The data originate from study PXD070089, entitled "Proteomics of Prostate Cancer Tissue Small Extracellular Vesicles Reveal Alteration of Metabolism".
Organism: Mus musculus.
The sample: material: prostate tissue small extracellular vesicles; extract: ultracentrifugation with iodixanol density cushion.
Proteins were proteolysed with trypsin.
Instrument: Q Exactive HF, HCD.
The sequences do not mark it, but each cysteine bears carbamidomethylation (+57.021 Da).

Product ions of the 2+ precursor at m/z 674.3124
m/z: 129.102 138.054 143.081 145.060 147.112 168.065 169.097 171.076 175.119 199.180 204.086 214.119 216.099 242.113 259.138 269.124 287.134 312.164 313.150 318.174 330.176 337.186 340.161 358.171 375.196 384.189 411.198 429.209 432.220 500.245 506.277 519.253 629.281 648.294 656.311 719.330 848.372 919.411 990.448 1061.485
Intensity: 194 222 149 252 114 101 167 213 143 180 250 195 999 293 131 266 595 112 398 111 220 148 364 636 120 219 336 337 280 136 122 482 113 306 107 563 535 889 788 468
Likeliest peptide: SGAAAAAEAESGGGGGK [firm]
Modifications: none
Chemical formula: C52H86N18O24
Monoisotopic mass: 1346.6062 Da
Precursor mass error: +3.0 ppm
Explained intensity: 77%
Bonds covered: 13 of 16
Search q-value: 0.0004
From protein: Myosin-1 (Myh1, Q5SX40)
Location: 625-641
Species: Mus musculus
Observed mass: 1346.610 Da
Cleavage: one end was not made by the enzyme
Order not fixed by the main ion series: S1-G2
Fragment assignments: 216.099 b(3) | 919.411 y(11) | 990.448 y(12) | 358.171 b(5) | 287.134 b(4) | 719.330 y(9) | 848.372 y(10) | 519.253 y(7) | 1061.485 y(13) | 340.161 b(5)-H2O | 429.209 b(6) | 411.198 b(6)-H2O | 648.294 y(8) | 432.220 y(6) | 269.124 b(4)-H2O | 145.060 b(2) | 330.176 a(5) | 214.119 int AAA | 129.102 y(1)-H2O | 143.081 int AA | 500.245 b(7) | 259.138 a(4) | 375.196 y(5) | 147.112 y(1) | 318.174 y(4)